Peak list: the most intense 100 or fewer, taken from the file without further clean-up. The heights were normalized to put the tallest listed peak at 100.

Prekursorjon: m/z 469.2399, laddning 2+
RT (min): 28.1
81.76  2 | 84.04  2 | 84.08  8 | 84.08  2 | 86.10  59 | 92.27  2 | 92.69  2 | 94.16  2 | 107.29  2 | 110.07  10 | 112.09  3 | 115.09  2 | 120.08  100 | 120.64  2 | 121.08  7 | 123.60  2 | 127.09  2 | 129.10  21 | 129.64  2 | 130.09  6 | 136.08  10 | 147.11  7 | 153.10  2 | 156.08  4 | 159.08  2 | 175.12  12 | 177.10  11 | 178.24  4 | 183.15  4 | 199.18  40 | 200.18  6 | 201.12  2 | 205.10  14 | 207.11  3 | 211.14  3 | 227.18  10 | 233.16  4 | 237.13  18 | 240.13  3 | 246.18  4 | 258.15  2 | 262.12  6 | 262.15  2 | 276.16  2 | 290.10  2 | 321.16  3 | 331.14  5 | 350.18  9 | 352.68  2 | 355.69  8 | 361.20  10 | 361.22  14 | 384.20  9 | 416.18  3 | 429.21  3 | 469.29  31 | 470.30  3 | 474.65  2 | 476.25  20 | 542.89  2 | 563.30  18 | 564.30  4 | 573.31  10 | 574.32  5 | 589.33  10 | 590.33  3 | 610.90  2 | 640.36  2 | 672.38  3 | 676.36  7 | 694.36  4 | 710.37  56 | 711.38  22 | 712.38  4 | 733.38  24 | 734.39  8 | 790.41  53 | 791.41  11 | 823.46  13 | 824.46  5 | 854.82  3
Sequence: FGGSIDVSR - high
Precursor error: -1.3 ppm
Explained intensity: 46%
Bonds covered: 8 of 8
Measured neutral mass: 936.465 Da
Order taken from the database: none
What each peak is: 86.10 -> immonium L/I, 112.09 -> immonium R-17, 120.08 -> immonium F, 121.08 -> immonium F iso1, 175.12 -> y1, 177.10 -> a2, 201.12 -> SI internal, 205.10 -> b2, 240.13 -> GSI-18 internal, 258.15 -> GSI internal, 262.12 -> b3, 262.15 -> y2, 331.14 -> b4-18, 361.22 -> y3, 476.25 -> y4, 589.33 -> y5, 590.33 -> y5 iso1, 676.36 -> y6, 733.38 -> y7, 734.39 -> y7 iso1, 790.41 -> y8, 791.41 -> y8 iso1

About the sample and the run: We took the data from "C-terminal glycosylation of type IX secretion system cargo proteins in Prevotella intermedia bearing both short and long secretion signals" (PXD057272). This sample is of Prevotella intermedia ATCC 25611 = DSM 20706 origin. Experimental condition: strain: ATCC 25611; medium: brain-heart infusion and tryptic soy broth with hemin, vitamin K and cysteine; time: 24 h growth. Cleaved with trypsin. What were the spectra measured on? Orbitrap Fusion Lumos.